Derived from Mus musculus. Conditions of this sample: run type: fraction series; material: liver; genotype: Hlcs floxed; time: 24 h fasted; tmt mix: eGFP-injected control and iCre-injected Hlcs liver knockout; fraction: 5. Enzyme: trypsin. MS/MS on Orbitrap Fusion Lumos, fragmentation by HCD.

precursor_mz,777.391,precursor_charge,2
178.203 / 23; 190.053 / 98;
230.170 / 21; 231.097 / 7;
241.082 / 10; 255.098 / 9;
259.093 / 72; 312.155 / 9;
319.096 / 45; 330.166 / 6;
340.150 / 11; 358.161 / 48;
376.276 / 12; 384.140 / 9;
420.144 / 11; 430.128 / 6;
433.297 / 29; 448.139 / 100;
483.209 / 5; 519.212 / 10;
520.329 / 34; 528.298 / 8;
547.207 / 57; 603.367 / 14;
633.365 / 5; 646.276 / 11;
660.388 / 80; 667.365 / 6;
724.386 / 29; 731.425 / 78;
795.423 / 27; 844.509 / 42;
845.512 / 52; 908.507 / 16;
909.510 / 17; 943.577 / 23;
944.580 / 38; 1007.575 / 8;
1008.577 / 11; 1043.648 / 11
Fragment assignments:
y1	376.276
y2	433.297
y3	520.329
y4	667.365
y5	724.386
y6	795.423
y7	908.507
y8	1007.575
b1	190.053
b2	319.096
b3	448.139
b4	547.207
b5	646.276
y4-CH4SO	603.367
y5-CH4SO	660.388
y6-CH4SO	731.425
y7-CH4SO	844.509
y8-CH4SO	943.577
b2-CH4SO	255.098
b3-CH4SO	384.140
b3-H2O	430.128
b4-CH4SO	483.209
a3	420.144
a4	519.212
int EE-CO	231.097
int EE-H2O	241.082
int EE	259.093
int EEV-H2O	340.150
int EEV	358.161
cleaved tag	230.170
y7 M+1	909.510
Shortlist:
1. (+42.01)-M(+15.99)EEVVIAGM(+15.99)SGK(+229.16) - 99%
Mods: acetylation on the N-terminus, oxidation on M1, oxidation on M9 and a TMT 6/10/11-plex tag on K12 | Elemental formula: C62[13C]4H113N14[15N]O23S2 | Calculated monoisotopic mass: 1552.7680 Da | Matched intensity: 85% | Observed mass: 1552.767 Da